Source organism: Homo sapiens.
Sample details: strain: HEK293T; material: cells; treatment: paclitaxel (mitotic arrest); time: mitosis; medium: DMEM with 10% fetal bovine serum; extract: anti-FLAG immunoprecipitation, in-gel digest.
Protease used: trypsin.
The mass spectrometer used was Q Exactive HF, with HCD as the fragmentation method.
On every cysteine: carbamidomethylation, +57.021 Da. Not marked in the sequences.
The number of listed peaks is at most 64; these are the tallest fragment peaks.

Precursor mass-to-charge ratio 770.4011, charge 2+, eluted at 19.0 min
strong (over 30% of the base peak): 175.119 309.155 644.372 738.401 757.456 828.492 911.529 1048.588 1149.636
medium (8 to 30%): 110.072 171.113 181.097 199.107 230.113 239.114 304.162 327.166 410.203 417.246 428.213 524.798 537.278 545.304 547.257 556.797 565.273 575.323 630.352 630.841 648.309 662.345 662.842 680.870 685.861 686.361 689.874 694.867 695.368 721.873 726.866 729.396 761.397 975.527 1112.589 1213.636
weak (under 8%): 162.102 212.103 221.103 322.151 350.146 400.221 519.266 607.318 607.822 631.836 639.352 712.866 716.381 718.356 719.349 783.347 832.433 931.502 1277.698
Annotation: 175.119 -> y1+ +R, 304.162 -> y2+ +E, 417.246 -> y3+ +L, 545.304 -> y4+ +Q, 644.372 -> y5+ +V, 757.456 -> y6+ +L, 828.492 -> y7+ +A, 975.527 -> y8+ +M[Oxidation], 1112.589 -> y9+ +H, 556.797 -> y9++, 1213.636 -> y10+ +T, 607.318 -> y10++, 721.873 -> y12++ +TQ, 199.107 -> b2+ +PT, 327.166 -> b3+ +Q, 428.213 -> b4+ +T, 565.273 -> b5+ +H, 783.347 -> b7+ +M[Oxidation]A, 400.221 -> y3-NH3+, 911.529 -> y8-CH4SO+, 1048.588 -> y9-CH4SO+, 524.798 -> y9-CH4SO++, 1149.636 -> y10-CH4SO+, 575.323 -> y10-CH4SO++, 1277.698 -> y11-CH4SO+, 662.345 -> y11-H2O++, 662.842 -> y11-NH3++, 689.874 -> y12-CH4SO++, 712.866 -> y12-H2O++, 181.097 -> b2-H2O+, 309.155 -> b3-H2O+, 410.203 -> b4-H2O+, 547.257 -> b5-H2O+, 648.309 -> b6-CH4SO+, 719.349 -> b7-CH4SO+, 832.433 -> b8-CH4SO+, 931.502 -> b9-CH4SO+, 171.113 -> a2+, 537.278 -> a5+, 738.401 -> precursor-CH4SO++, 761.397 -> precursor-H2O++, 212.103 -> internal TQ-H2O, 221.103 -> internal TH-H2O, 230.113 -> internal TQ, 239.114 -> internal TH, 110.072 -> Imm-H, 607.822 -> y10++ isotope
ID: PTQTHM[Oxidation]ALVQLER, probability 99%
Elemental formula: C65H110N20O21S
Calculated mass: 1538.7875 Da
Mass error: +0.1 ppm
Explained intensity: 85%
From protein: NAD-dependent protein deacylase sirtuin-6 (SIRT6, Q8N6T7)
Protein positions: 91-103
Precursor neutral mass: 1538.788 Da
Stretches of unproven order: none